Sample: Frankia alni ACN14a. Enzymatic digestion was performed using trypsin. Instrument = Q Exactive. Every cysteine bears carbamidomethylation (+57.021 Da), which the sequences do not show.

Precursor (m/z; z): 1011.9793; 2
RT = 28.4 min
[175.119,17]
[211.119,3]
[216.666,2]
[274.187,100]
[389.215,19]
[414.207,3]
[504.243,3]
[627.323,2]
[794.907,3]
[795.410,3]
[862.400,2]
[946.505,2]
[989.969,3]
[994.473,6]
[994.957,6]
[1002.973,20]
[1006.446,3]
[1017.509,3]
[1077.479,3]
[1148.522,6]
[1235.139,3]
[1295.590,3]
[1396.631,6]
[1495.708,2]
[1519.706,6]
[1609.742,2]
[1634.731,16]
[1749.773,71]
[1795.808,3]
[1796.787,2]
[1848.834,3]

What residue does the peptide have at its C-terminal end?
Residue: arginine (R).

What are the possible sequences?
ARGENVTFAAGSAASEDDVR (99%)

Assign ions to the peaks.
175.12: y1
274.19: y2
389.22: y3
504.24: y4
862.40: y8
1006.45: y10
1077.48: y11
1148.52: y12
1295.59: y13
1396.63: y14
1495.71: y15
1609.74: y16
1795.81: y18
414.21: b4
627.32: b6
1017.51: b10
1519.71: b16
1634.73: b17
1749.77: b18
1848.83: b19
211.12: b2-NH3
1002.97: prec-H2O++